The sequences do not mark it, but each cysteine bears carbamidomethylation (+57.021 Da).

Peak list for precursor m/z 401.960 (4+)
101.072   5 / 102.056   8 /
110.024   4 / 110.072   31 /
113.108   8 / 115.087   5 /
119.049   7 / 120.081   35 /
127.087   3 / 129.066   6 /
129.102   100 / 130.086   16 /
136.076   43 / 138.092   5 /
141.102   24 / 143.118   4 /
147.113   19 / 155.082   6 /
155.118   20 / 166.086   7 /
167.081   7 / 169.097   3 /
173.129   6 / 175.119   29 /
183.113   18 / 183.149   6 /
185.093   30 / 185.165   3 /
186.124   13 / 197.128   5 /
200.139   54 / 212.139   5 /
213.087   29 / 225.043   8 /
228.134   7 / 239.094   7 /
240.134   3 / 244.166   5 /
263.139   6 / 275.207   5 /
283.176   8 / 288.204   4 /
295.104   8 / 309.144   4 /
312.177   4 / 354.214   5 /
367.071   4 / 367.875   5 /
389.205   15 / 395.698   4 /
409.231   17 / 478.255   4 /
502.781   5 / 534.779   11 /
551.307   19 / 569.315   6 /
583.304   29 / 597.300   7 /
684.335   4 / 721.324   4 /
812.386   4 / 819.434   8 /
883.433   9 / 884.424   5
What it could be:
- NLPDPGKAQDFM[+15.9949]KK - 0.99
Formula: C70H113N19O22S; Organism: Homo sapiens; Order not fixed by the main ion series: N1-L2, P3-D4, G6-K7, A8-Q9, F11-M12
Peak labels:
129.102	y1-H2O
200.139	a2
120.081	imm. F
583.304	y10++
551.307	y10-CH4SO++
147.113	y1
130.086	y1-NH3
389.205	y10+++
534.779	y9++
883.433	y7
819.434	y7-CH4SO
283.176	internal PGK
597.300	internal PGKAQD
228.134	b2
569.315	y4
275.207	y2
101.072	imm. Q
354.214	internal PGKA
502.781	y9-CH4SO++
684.335	y5

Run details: The sample was obtained from Homo sapiens. Sample conditions: material: peripheral blood mononuclear cells; treatment: untreated control; extract: nuclear proteins; method: Q Exactive LC-MS/MS. Proteins were digested with trypsin. Fragmentation method: HCD.